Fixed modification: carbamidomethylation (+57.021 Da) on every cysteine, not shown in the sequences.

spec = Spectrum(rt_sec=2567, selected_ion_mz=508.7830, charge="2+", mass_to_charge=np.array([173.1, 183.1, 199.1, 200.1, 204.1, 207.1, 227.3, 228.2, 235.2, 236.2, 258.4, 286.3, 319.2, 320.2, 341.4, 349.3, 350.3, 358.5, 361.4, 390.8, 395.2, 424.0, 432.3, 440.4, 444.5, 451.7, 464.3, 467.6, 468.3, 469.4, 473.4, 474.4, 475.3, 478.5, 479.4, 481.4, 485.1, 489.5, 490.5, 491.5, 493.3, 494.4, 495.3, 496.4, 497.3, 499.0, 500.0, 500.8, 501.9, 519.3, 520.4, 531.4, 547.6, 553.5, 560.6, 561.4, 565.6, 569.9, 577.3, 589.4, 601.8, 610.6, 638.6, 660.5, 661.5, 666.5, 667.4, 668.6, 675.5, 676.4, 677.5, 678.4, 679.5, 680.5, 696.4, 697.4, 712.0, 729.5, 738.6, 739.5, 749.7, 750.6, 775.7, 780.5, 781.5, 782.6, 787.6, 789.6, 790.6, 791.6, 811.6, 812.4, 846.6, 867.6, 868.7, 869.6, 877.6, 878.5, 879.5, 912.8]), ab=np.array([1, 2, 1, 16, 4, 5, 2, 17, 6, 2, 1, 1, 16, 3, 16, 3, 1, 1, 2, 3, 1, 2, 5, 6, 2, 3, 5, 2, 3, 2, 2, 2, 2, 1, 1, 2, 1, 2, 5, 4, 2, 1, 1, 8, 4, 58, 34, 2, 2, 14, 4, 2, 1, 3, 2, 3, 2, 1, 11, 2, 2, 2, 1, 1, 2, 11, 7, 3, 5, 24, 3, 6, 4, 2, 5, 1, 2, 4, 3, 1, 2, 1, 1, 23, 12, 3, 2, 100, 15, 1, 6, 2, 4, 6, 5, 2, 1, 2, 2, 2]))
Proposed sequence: NIIVLDSDK
Match probability: 99%
Chemical formula: C44H77N11O16
Monoisotopic mass: 1015.5550 Da
Precursor error: -3.5 ppm
Share of listed intensity explained: 37%
Protein match: Intermembrane lipid transfer protein VPS13A (Vps13a, Q5H8C4)
Position in protein: 1095-1103
Neutral mass: 1015.551 Da
Residues whose order the peaks leave open: N1-I2, S7-K9
Peak annotations:
789.6 → y_7
676.4 → y_6
228.2 → b_2
341.4 → b_3
200.1 → a_2
790.6 → y_7 M+1
577.3 → y_5
440.4 → b_4
464.3 → y_4
677.5 → y_6 M+1
349.3 → y_3
553.5 → b_5

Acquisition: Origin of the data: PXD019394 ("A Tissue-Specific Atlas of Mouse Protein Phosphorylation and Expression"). Species: Mus musculus. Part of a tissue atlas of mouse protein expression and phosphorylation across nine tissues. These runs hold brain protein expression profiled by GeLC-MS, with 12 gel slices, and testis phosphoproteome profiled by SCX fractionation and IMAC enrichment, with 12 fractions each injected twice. The sample: run type: fraction series; material: brain; extract: whole proteome, in-gel tryptic digest; fraction: 2. Peptides were generated by digestion with trypsin. How were the spectra acquired? On LTQ Orbitrap, using CID. Expect fragment mass errors of up to 0.5 m/z.